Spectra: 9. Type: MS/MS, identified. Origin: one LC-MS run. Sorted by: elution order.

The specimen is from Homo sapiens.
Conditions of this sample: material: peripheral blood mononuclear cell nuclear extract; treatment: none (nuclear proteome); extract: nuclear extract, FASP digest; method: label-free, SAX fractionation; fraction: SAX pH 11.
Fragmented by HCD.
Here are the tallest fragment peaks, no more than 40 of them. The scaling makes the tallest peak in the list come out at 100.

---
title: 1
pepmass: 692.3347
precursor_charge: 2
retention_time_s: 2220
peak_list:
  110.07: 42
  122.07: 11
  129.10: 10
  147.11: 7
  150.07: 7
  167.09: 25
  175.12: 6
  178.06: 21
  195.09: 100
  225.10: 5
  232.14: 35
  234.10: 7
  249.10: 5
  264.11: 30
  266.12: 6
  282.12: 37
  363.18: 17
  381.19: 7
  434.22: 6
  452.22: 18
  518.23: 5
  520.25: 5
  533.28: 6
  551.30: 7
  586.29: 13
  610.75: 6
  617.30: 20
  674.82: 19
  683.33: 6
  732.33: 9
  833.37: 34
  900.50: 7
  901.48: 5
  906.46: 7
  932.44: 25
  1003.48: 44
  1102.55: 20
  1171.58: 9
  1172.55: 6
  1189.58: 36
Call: GHSVAVTDVNGDGR
Confidence in the match: 99%
Labelled peaks: 110.07 [immonium H], 167.09 [a2], 175.12 [y1], 195.09 [b2], 225.10 [HS internal], 232.14 [y2], 264.11 [b3-H2O], 282.12 [b3], 363.18 [b4-H2O], 381.19 [b4], 434.22 [b5-H2O], 452.22 [b5], 518.23 [y5], 533.28 [b6-H2O], 551.30 [b6], 586.29 [y12-H2O++], 617.30 [y6], 683.33 [p-H2O++], 732.33 [y7], 833.37 [y8], 932.44 [y9], 1003.48 [y10], 1102.55 [y11], 1172.55 [y12-NH3], 1189.58 [y12]

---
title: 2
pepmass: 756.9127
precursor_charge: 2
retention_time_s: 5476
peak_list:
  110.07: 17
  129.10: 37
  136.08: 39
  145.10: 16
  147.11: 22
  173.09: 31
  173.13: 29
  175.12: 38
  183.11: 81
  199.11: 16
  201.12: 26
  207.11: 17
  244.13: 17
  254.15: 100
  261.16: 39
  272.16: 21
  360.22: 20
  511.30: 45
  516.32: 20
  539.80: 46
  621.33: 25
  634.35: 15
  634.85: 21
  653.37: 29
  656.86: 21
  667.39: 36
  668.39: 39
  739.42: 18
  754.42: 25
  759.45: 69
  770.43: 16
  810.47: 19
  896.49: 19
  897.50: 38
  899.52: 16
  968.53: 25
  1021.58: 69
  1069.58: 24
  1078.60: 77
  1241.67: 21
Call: VTAYGPGLTHGVVNK
Confidence in the match: 99%
Labelled peaks: 110.07 [immonium H], 129.10 [y1-H2O], 136.08 [immonium Y], 145.10 [TA-CO internal], 147.11 [y1], 173.09 [TA internal], 173.13 [a2], 183.11 [b2-H2O], 201.12 [b2], 244.13 [y2-NH3], 254.15 [b3-H2O], 261.16 [y2], 272.16 [b3], 360.22 [y3], 511.30 [y10++], 516.32 [y5], 539.80 [y11++], 621.33 [y12++], 653.37 [y6], 656.86 [y13++], 754.42 [y7], 1021.58 [y10], 1078.60 [y11], 1241.67 [y12]

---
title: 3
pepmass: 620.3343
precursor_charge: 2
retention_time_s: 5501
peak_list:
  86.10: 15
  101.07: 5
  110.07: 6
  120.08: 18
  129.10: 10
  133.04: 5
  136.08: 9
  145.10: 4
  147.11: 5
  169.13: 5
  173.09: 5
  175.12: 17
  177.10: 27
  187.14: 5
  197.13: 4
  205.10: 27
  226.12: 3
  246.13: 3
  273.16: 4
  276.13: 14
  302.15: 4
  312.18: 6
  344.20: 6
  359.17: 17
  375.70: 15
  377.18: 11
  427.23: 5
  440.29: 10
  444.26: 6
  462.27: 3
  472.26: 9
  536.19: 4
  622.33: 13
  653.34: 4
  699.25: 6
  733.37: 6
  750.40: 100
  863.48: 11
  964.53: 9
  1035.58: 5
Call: GFATLPNQVHR
Confidence in the match: 99%
Labelled peaks: 86.10 [immonium L/I], 101.07 [immonium Q], 110.07 [immonium H], 120.08 [immonium F], 145.10 [AT-CO internal], 173.09 [AT internal], 175.12 [y1], 177.10 [a2], 205.10 [b2], 276.13 [b3], 312.18 [y2], 359.17 [b4-H2O], 375.70 [y6++], 377.18 [b4], 472.26 [b5-H2O], 653.34 [y5], 733.37 [y6-NH3], 750.40 [y6], 863.48 [y7], 964.53 [y8], 1035.58 [y9]

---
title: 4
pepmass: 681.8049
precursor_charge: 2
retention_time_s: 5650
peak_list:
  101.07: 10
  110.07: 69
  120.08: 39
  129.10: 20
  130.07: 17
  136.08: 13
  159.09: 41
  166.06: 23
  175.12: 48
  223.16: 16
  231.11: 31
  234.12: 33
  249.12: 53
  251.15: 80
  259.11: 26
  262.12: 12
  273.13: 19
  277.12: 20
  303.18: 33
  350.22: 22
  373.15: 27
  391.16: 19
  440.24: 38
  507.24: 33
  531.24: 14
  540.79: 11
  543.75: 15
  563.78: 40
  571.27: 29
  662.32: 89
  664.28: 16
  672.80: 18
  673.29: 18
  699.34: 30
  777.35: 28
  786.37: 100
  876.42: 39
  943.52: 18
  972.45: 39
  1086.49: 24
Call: EFNWSQMHQR
Confidence in the match: 99%
Labelled peaks: 101.07 [immonium Q], 110.07 [immonium H], 120.08 [immonium F], 159.09 [immonium W], 175.12 [y1], 234.12 [FN-CO internal], 249.12 [a2], 259.11 [b2-H2O], 262.12 [FN internal], 277.12 [b2], 303.18 [y2], 373.15 [b3-H2O], 391.16 [b3], 440.24 [y3], 543.75 [y8++], 571.27 [y4], 664.28 [b5], 672.80 [p-H2O++], 673.29 [p-NH3++], 699.34 [y5], 786.37 [y6], 972.45 [y7], 1086.49 [y8]

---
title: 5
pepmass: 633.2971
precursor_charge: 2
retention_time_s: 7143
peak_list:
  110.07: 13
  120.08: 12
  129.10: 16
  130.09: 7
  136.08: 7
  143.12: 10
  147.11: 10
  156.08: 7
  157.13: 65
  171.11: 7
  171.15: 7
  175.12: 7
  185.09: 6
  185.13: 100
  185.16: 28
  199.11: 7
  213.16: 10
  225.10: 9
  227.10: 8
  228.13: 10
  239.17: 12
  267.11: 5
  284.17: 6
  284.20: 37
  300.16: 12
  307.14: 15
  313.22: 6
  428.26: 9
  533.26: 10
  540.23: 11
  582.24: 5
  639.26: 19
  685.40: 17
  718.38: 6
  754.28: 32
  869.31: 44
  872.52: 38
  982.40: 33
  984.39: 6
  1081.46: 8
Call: ALVIDN[+0.9840]GSGMC[+57.0215]K
Confidence in the match: 99%
Labelled peaks: 129.10 [y1-H2O], 130.09 [y1-NH3], 147.11 [y1], 157.13 [a2], 185.13 [b2], 185.16 [LV-CO internal], 213.16 [LV internal], 284.20 [b3], 307.14 [y2], 582.24 [y5], 639.26 [y6], 754.28 [y7], 869.31 [y8], 982.40 [y9], 1081.46 [y10]

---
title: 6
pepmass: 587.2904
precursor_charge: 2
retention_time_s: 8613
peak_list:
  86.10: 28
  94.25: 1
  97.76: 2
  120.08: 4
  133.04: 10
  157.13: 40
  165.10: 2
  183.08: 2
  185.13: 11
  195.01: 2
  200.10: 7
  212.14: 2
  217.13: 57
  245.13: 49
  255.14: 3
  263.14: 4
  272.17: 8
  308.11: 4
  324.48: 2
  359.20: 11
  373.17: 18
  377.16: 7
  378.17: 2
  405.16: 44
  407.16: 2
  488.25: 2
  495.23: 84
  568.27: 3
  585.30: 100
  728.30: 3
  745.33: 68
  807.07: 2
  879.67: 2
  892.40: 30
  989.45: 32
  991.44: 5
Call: ALPFC[+57.0215]PESPR
Confidence in the match: 99%
Labelled peaks: 86.10 [immonium L/I], 120.08 [immonium F], 133.04 [immonium C(cam)], 157.13 [a2], 185.13 [b2], 217.13 [PF-CO internal], 245.13 [PF internal], 255.14 [y2-NH3], 272.17 [y2], 308.11 [FC[+57.0215] internal], 359.20 [y3], 373.17 [y6++], 405.16 [PFC[+57.0215] internal], 488.25 [y4], 495.23 [y8++], 568.27 [y5-NH3], 585.30 [y5], 728.30 [y6-NH3], 745.33 [y6], 892.40 [y7], 989.45 [y8]

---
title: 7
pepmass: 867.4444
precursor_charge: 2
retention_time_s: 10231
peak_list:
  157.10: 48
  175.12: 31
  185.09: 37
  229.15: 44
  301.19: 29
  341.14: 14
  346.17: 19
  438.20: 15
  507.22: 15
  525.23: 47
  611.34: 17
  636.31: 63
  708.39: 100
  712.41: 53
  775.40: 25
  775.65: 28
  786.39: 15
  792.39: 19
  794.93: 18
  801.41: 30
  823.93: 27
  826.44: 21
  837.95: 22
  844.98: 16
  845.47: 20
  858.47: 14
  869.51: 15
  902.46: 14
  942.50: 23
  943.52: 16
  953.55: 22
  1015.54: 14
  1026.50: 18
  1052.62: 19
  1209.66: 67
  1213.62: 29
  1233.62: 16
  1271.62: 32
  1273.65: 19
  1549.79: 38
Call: SPPDQPAVPHPPPSTPI
Confidence in the match: 99%
Labelled peaks: 157.10 [a2], 185.09 [b2], 229.15 [y2], 341.14 [PDQ internal], 438.20 [PPDQ internal], 507.22 [b5-H2O], 525.23 [b5], 611.34 [y6], 708.39 [y7], 775.40 [y15++], 792.39 [b8], 823.93 [y16++], 942.50 [y9], 1026.50 [b10], 1209.66 [y12], 1549.79 [y15]

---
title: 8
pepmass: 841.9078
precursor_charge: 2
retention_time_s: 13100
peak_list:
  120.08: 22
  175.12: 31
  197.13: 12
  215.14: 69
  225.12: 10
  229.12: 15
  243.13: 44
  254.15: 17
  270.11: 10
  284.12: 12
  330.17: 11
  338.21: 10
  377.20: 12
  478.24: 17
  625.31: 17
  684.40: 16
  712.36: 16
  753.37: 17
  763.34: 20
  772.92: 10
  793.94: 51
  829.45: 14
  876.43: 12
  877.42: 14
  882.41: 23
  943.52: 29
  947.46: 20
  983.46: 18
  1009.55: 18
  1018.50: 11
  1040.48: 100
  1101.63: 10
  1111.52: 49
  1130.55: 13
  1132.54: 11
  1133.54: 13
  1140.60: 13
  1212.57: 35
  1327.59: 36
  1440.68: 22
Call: EILDTAGTEQFTAMR
Confidence in the match: 99%
Labelled peaks: 120.08 [immonium F], 175.12 [y1], 215.14 [a2], 225.12 [b2-H2O], 229.12 [LD internal], 243.13 [b2], 330.17 [LDT internal], 338.21 [b3-H2O], 377.20 [y3], 478.24 [y4], 625.31 [y5], 753.37 [y6], 882.41 [y7], 983.46 [y8], 1040.48 [y9], 1111.52 [y10], 1212.57 [y11], 1327.59 [y12], 1440.68 [y13]

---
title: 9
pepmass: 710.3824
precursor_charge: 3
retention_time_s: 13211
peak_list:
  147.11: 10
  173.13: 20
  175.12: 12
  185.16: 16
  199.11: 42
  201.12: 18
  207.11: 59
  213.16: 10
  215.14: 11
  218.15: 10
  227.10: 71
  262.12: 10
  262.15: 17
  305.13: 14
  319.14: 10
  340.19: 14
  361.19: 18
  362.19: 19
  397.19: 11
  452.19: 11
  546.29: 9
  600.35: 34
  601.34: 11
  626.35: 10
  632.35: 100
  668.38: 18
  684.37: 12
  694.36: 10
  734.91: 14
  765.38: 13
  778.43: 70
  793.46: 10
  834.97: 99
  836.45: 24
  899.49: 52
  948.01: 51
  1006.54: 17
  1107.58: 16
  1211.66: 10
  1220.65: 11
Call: SFPEISTRPPLGSTELQAAK
Confidence in the match: 90%
Labelled peaks: 147.11 [y1], 201.12 [y2-NH3], 207.11 [a2], 218.15 [y2], 340.19 [PEI internal], 632.35 [y18+++], 684.37 [PEISTR internal], 734.91 [y14++], 778.43 [y15++], 834.97 [y16++], 899.49 [y17++], 948.01 [y18++], 1211.66 [y12]